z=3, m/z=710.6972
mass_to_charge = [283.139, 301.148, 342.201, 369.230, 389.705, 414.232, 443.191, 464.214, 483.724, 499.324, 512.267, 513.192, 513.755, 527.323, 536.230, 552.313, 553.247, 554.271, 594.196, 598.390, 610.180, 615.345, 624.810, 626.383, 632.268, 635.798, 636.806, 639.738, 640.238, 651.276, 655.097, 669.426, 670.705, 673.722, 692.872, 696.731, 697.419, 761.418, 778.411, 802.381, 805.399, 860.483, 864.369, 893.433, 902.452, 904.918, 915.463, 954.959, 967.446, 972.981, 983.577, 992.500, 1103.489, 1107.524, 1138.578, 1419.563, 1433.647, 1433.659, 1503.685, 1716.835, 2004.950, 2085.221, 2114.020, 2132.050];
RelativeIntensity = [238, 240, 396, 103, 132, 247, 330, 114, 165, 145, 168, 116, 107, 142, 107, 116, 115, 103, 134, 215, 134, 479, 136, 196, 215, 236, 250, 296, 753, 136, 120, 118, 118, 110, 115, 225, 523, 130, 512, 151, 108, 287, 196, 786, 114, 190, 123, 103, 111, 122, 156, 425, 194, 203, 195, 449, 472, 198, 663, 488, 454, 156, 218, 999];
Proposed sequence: GKDLLVAYYDVDYEKNPK, 99%
Mods: none | Theoretical neutral mass: 2129.0681 Da | Error: +0.8 ppm | Explained intensity: 45% | Backbone bonds with an ion: 12 of 17 | Neutral mass: 2129.070 Da
Ion assignments:
| m/z | ion |
|---|---|
| 283.139 | b3-H2O |
| 301.148 | b3 |
| 342.201 | internal DLL |
| 389.705 | y6++ |
| 414.232 | b4 |
| 499.324 | a5 |
| 513.192 | internal AYYD |
| 527.323 | b5 |
| 536.230 | internal DYEK |
| 554.271 | y9++ |
| 598.390 | a6 |
| 615.345 | y5 |
| 626.383 | b6 |
| 635.798 | y10++ |
| 669.426 | a7 |
| 697.419 | b7 |
| 778.411 | y6 |
| 802.381 | y13++ |
| 860.483 | b8 |
| 893.433 | y7 |
| 915.463 | y15++ |
| 972.981 | y16++ |
| 992.500 | y8 |
| 1107.524 | y9 |
| 1138.578 | b10 |
| 1433.659 | y11 |
| 1716.835 | y14 |

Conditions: The protease here was trypsin. Spectra from timsTOF Pro.